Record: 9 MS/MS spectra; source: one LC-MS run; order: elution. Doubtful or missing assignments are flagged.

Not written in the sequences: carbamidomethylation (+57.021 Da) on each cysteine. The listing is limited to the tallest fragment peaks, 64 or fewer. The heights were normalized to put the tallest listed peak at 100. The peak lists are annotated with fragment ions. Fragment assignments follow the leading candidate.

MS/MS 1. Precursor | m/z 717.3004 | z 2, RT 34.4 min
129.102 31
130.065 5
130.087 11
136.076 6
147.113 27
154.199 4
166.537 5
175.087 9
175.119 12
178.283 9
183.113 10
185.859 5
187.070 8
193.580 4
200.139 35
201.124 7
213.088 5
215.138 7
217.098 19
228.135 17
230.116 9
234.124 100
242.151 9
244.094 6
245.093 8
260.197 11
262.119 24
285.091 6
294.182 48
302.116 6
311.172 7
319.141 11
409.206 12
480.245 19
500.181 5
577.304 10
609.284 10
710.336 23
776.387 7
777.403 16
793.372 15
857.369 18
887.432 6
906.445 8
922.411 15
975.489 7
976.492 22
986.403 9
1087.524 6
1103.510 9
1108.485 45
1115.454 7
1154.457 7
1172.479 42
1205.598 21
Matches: no peptide assigned

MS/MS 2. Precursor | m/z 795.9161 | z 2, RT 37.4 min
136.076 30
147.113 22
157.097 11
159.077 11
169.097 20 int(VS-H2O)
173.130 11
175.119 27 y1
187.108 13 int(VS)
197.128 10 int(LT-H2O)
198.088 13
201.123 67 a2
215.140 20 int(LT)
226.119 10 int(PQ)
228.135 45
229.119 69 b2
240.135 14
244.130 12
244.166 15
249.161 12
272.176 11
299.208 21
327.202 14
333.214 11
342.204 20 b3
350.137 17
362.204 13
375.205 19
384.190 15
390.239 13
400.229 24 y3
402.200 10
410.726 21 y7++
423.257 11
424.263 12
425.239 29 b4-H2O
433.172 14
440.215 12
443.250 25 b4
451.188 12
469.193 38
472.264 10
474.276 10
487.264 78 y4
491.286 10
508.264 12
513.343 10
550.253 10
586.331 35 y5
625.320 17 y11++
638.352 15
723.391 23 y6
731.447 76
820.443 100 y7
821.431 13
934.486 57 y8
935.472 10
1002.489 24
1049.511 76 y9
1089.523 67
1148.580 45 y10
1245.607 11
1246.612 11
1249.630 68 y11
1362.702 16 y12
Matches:
1. DLLTVN[Deamidated]NPHVSPQR | likely
2. DLLTVNN[Deamidated]PHVSPQR | long shot

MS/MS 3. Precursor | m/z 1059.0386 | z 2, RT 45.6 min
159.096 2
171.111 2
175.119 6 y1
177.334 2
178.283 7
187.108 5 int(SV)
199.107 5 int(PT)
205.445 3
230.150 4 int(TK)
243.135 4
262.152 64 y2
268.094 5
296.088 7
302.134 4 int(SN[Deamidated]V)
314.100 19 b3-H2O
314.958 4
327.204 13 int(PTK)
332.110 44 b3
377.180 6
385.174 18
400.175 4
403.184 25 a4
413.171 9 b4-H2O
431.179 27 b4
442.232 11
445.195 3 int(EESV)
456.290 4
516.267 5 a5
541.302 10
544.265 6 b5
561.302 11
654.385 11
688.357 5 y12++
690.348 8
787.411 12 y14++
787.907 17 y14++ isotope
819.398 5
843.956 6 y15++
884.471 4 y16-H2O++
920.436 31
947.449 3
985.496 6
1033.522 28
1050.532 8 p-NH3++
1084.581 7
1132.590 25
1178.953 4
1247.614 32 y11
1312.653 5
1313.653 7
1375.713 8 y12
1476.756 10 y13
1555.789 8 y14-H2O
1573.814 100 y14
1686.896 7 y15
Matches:
1. ESN[Deamidated]VLPTKEVIAEESVESR | very likely
Modified residues: deamidation on N3
Molecular formula: C89H149N23O36
Precursor mass error: +4.3 ppm
Explained intensity: 66%

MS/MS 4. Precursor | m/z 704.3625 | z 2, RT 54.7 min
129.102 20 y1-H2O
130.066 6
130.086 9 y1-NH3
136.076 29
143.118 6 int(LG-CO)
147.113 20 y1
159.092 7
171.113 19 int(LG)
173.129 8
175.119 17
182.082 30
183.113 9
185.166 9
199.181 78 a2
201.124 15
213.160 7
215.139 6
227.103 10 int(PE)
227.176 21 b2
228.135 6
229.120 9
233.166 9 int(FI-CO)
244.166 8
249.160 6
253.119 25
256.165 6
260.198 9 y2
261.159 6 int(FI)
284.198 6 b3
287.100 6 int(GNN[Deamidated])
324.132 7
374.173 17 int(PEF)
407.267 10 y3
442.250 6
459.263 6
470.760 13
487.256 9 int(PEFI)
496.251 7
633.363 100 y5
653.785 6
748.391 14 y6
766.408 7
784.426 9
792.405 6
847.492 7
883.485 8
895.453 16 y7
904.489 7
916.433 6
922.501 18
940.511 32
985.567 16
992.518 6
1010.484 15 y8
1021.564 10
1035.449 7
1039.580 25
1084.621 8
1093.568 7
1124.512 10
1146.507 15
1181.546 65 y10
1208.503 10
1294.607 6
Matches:
1. LLGNN[Deamidated]FDPEFIK | very likely
Modified residues: deamidation on N5
Molecular formula: C66H98N14O20
Precursor mass error: +1.6 ppm
Explained intensity: 50%

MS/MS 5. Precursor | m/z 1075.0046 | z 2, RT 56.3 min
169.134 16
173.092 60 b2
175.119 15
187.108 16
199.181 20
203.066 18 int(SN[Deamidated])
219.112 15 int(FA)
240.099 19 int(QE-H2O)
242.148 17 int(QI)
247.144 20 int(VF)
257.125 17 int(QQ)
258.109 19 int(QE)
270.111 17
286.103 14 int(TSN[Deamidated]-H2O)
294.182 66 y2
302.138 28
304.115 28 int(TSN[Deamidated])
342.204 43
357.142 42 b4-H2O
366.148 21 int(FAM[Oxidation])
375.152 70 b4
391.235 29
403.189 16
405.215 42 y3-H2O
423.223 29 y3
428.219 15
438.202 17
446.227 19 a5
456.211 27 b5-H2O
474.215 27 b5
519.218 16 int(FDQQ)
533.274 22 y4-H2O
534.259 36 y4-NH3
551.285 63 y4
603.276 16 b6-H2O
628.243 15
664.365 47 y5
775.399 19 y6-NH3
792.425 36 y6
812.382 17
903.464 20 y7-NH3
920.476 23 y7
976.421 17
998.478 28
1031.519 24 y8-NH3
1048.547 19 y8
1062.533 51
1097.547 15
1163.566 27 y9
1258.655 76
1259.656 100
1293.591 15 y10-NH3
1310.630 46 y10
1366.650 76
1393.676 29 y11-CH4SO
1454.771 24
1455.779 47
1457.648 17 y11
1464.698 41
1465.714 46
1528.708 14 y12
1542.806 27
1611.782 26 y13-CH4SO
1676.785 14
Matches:
1. ATSN[Deamidated]VFAM[Oxidation]FDQQQIQEFK | near certain
Modified residues: deamidation on N4 and oxidation on M8
Molecular formula: C95H141N23O32S
Precursor mass error: +5.2 ppm
Explained intensity: 57%

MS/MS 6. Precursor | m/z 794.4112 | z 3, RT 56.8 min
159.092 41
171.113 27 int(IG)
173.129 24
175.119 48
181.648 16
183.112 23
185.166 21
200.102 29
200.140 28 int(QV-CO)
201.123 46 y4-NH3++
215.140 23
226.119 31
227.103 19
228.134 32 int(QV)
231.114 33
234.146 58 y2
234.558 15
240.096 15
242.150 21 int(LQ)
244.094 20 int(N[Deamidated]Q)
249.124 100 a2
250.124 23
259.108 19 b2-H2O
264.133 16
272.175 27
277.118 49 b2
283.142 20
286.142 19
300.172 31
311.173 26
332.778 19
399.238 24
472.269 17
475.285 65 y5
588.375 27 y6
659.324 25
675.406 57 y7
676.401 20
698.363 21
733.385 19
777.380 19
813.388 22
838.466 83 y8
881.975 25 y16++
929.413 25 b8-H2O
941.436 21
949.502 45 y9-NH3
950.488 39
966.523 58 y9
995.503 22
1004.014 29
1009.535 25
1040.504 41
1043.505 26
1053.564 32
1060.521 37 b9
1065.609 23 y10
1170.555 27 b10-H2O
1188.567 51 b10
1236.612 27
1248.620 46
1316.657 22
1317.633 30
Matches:
1. EFVN[Deamidated]QGRN[Deamidated]LQQVQYSIGALSK | very likely
2. EFVNQ[Deamidated]GRN[Deamidated]LQQVQYSIGALSK | long shot
Modified residues: deamidation on N4 and deamidation on N8
Molecular formula: C104H165N29O35
Precursor mass error: +4.0 ppm
Explained intensity: 47%

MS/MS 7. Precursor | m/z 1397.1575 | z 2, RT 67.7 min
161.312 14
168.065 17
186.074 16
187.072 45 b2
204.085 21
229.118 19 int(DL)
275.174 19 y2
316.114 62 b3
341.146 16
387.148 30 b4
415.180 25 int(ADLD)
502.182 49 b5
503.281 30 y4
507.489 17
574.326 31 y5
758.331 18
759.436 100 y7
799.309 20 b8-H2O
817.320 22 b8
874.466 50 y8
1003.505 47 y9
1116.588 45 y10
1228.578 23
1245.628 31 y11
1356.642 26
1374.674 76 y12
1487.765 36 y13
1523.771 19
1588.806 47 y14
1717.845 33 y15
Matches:
1. N[Deamidated]AEADLDSMQETIEELEDGKADLQK | very likely
Modified residues: deamidation on N1
Molecular formula: C114H185N29O50S
Precursor mass error: +16.4 ppm
Explained intensity: 81%

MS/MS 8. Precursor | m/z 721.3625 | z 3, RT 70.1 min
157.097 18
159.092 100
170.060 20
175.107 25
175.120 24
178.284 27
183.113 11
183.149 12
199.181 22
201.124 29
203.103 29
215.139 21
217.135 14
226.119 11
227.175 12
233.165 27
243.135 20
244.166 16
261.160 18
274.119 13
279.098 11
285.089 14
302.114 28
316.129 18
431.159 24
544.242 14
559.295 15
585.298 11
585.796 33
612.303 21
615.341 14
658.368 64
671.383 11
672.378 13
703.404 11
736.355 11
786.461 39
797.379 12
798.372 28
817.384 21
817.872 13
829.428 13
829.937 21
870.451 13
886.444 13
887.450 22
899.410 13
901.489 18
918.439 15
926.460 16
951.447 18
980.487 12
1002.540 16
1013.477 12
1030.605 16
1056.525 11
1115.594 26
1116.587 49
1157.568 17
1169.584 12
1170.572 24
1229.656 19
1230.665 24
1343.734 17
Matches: unassigned

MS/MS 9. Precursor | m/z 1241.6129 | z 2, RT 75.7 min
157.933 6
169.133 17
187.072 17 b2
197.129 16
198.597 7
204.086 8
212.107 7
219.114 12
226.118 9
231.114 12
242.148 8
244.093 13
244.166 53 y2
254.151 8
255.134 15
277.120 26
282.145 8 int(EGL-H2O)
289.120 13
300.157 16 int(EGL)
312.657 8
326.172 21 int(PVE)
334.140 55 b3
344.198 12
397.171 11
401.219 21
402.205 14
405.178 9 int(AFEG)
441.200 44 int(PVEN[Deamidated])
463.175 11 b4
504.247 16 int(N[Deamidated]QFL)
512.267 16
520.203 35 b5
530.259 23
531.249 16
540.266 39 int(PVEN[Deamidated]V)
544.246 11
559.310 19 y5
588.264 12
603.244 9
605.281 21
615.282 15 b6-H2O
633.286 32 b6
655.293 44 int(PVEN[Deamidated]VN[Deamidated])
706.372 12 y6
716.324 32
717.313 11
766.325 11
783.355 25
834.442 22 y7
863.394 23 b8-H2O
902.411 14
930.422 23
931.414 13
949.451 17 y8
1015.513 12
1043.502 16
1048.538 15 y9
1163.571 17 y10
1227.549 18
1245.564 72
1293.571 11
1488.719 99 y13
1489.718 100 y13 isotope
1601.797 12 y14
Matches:
1. DAFEGLFTIPVEN[Deamidated]VN[Deamidated]QFLSDPK | very likely
Modified residues: deamidation on N13 and deamidation on N15
Molecular formula: C114H168N24O38
Precursor mass error: +6.5 ppm
Explained intensity: 55%

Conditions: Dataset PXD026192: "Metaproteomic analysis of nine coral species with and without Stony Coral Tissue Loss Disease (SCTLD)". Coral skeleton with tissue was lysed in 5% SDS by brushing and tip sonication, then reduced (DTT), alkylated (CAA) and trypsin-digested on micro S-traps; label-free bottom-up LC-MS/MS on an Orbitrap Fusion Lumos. Sample conditions: organism: Pseudodiploria clivosa; material: coral nubbin (tissue with skeleton). Digestion was done with trypsin. Which instrument? Orbitrap Fusion Lumos.